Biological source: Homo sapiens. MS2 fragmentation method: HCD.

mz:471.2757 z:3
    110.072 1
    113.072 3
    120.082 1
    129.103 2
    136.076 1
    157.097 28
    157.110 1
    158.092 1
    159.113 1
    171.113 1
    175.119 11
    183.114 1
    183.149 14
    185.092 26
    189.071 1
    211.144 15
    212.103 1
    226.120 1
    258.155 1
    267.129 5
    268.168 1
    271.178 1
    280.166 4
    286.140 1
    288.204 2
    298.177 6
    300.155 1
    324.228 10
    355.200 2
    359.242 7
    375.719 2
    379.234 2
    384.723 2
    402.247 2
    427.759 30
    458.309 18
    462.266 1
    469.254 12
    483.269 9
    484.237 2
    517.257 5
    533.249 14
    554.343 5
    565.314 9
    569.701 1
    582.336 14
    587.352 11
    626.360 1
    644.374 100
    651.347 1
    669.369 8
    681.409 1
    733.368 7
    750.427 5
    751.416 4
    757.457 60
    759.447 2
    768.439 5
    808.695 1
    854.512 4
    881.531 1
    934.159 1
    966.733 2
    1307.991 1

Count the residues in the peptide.
Peptide length = 14 residues.

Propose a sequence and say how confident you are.
GGSLRSPLGEVAIR - 0.90

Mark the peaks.
644.374	y6
757.457	y7
427.759	y8²⁺
157.097	internal SP-CO
185.092	internal SP
458.309	y4
211.144	internal PL
183.149	internal PL-CO
175.119	y1
587.352	y5
359.242	y3
298.177	internal SPL
750.427	b8-H2O
768.439	b8
751.416	b8-NH3
280.166	internal SPL-H2O
854.512	y8
355.200	internal SPLG
288.204	y2
384.723	b8²⁺
375.719	b8-H2O²⁺
379.234	y7²⁺
157.110	y1-H2O
626.360	y6-H2O
271.178	y2-NH3
171.113	internal LG
300.155	internal LGE
462.266	y9-H2O²⁺
268.168	internal PLG
158.092	y1-NH3
286.140	internal GEV

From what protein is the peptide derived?
Copine-3 (CPNE3, O75131), residues 471 to 484.

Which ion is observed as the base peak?
Peak m/z 644.374 -> y6: the last 6 residues (GEVAIR), charge 1+.

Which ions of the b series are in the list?
b8.

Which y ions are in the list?
y1, y2, y3, y4, y5, y6, y7 and y8.